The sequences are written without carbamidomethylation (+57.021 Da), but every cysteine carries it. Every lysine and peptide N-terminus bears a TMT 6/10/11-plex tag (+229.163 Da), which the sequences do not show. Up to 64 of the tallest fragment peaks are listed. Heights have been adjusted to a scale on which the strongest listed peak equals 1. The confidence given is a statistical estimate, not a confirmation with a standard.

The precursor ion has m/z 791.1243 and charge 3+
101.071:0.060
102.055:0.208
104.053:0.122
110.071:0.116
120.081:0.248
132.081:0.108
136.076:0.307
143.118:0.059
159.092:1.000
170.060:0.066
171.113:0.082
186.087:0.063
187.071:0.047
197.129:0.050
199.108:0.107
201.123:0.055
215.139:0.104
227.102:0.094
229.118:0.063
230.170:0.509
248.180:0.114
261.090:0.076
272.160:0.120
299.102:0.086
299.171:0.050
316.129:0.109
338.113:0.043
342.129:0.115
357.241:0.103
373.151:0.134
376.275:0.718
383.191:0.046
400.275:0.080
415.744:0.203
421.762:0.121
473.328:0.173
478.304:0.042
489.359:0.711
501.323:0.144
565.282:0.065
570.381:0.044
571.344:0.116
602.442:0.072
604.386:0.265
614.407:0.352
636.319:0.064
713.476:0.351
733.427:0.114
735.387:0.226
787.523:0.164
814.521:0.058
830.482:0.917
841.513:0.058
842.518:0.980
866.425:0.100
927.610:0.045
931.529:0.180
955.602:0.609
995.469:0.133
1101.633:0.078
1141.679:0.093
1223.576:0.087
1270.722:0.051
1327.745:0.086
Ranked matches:
#1 GLTLVEIWEGLTPEDIK: 99%
Molecular formula: C104[13C]8H181N21[15N]2O32 | Intensity explained: 76% | Bond coverage: 15 of 16 | Protein: Succinyl-CoA:3-ketoacid-coenzyme A transferase (OXCT2, A0A669F8K0) | Position in protein: 538-554 | Organism: Oreochromis niloticus | Precursor neutral mass: 2370.351 Da | Order not fixed by the main ion series: G1-L2
Matched peaks: {"102.055": "imm(E)", "143.118": "internal-GL-CO", "159.092": "imm(W)", "171.113": "internal-GL", "187.071": "internal-EG", "197.129": "internal-LT-H2O", "199.108": "internal-TP", "201.123": "internal-VE-CO", "215.139": "internal-LT", "227.102": "internal-PE", "229.118": "internal-VE", "230.170": "whole tag", "272.160": "internal-GLT", "316.129": "internal-WE", "342.129": "internal-PED", "373.151": "internal-WEG", "376.275": "y1", "400.275": "b2", "415.744": "y5^2+", "473.328": "a3", "489.359": "y2", "501.323": "b3", "604.386": "y3", "614.407": "b4", "713.476": "b5", "733.427": "y4", "814.521": "a6", "830.482": "y5", "842.518": "b6", "927.610": "a7", "931.529": "y6", "955.602": "b7", "1101.633": "y8", "1141.679": "b8", "1270.722": "b9", "1327.745": "b10"}

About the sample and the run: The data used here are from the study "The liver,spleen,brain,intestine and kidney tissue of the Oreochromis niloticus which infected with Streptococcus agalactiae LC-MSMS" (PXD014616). Sample organism: Oreochromis niloticus niloticus. The sample: fraction: 10. Digest: trypsin. Measured on Q Exactive (HCD).